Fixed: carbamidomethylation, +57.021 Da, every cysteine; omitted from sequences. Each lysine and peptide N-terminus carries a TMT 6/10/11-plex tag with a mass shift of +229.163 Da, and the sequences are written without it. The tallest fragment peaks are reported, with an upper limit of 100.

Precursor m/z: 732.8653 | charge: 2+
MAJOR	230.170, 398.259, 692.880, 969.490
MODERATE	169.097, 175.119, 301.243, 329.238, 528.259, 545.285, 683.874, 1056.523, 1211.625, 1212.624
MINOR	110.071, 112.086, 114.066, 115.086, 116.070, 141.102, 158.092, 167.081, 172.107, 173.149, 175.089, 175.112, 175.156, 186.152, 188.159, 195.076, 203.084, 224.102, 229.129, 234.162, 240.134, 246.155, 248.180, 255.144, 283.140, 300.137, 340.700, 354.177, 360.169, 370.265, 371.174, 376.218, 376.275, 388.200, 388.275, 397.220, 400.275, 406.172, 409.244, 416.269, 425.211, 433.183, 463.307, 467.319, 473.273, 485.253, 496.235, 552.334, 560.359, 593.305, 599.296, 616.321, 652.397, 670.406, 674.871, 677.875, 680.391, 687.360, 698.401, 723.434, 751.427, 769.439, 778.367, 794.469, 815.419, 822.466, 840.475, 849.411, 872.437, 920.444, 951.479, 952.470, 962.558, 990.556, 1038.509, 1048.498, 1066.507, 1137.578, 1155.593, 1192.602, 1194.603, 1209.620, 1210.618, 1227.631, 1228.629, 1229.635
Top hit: VS[+79.9663]PGQAAPAMAR
Match probability: 99%
Chemical formula: C56[13C]4H103N17[15N]O20PS
Share of listed intensity explained: 60%
Backbone bonds with an ion: 9 of 11
Protein: Tonsoku-like protein (TONSL, Q96HA7)
Residues: 718-729
Species: Homo sapiens
Stretches of unproven order: P8-M10
Peak assignments:
175.119 → y1+
246.155 → y2+
545.285 → y5+
616.321 → y6+
687.360 → y7+
815.419 → y8+
872.437 → y9+
969.490 → y10+
485.253 → y10++
329.238 → b1+
496.235 → b2+
778.367 → b5+
849.411 → b6+
920.444 → b7+
158.092 → y1-NH3+
229.129 → y2-NH3+
360.169 → y3-NH3+
528.259 → y5-NH3+
599.296 → y6-NH3+
952.470 → y10-NH3+
1038.509 → y11-H3PO4+
398.259 → b2-H3PO4+
552.334 → b4-H3PO4+
680.391 → b5-H3PO4+
751.427 → b6-H3PO4+
822.466 → b7-H3PO4+
990.556 → b9-H3PO4+
301.243 → a1+
683.874 → precursor-H3PO4++
141.102 → AP-CO internal
169.097 → AP internal
175.089 → AM-CO internal
203.084 → AM internal
240.134 → AAP internal
283.140 → PGQ internal
300.137 → PAM internal
354.177 → PGQA internal
371.174 → APAM internal
425.211 → PGQAA internal
112.086 → imm R-NH3
230.170 → cleaved tag

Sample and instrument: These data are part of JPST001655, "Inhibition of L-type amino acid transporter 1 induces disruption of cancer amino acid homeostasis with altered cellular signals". Source organism: Homo sapiens. Conditions of this sample: material: biliary tract cancer cells; strain: KKU-100; time: 15 min; extract: Fe(III)-IMAC phosphopeptide enrichment. Proteolysis: trypsin. The instrument used was Q Exactive.